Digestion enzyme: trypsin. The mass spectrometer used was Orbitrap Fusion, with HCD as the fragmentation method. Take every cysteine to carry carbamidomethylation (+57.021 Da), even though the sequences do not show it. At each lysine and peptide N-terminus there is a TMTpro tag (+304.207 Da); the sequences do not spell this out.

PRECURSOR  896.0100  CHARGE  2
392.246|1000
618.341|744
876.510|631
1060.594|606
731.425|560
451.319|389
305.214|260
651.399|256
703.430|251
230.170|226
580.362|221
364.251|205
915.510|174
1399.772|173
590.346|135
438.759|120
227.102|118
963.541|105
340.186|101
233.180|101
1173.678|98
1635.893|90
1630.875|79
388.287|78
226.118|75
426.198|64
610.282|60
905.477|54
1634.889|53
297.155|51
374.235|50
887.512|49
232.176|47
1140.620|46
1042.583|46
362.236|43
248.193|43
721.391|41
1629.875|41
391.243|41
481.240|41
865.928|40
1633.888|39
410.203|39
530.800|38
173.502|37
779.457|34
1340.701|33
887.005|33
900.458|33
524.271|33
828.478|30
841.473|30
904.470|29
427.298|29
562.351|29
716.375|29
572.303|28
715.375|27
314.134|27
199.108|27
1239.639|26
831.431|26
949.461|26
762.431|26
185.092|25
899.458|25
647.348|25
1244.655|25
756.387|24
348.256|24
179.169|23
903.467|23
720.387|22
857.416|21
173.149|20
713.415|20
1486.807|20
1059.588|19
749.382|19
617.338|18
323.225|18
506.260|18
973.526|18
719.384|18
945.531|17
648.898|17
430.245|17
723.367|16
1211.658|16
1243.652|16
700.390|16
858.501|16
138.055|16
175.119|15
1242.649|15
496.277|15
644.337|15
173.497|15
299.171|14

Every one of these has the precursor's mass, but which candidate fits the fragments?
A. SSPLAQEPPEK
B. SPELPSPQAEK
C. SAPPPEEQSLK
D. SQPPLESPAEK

B, peptide SPELPSPQAEK.

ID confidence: near certain, 99%
Marked peaks: 451.319: y1, 580.362: y2, 651.399: y3, 779.457: y4, 876.510: y5, 438.759: y5^2, 963.541: y6, 1060.594: y7, 530.800: y7^2, 1173.678: y8, 1399.772: y10, 700.390: y10^2, 392.246: b1, 618.341: b3, 731.425: b4, 828.478: b5, 915.510: b6, 1140.620: b8, 1211.658: b9, 1340.701: b10, 562.351: y2-H2O, 762.431: y4-NH3, 858.501: y5-H2O, 430.245: y5-NH3^2, 945.531: y6-H2O, 1042.583: y7-H2O, 713.415: b4-H2O, 364.251: a1, 590.346: a3, 703.430: a4, 887.512: a6, 887.005: p-H2O^2, 185.092: internal PS, 199.108: internal PE-CO, 226.118: internal PQ, 227.102: internal PE, 297.155: internal PQA, 340.186: internal PEL, 410.203: internal PSPQ, 426.198: internal PQAE, 481.240: internal PSPQA, 524.271: internal PELPS, 610.282: internal PSPQAE, 305.214: cleaved tag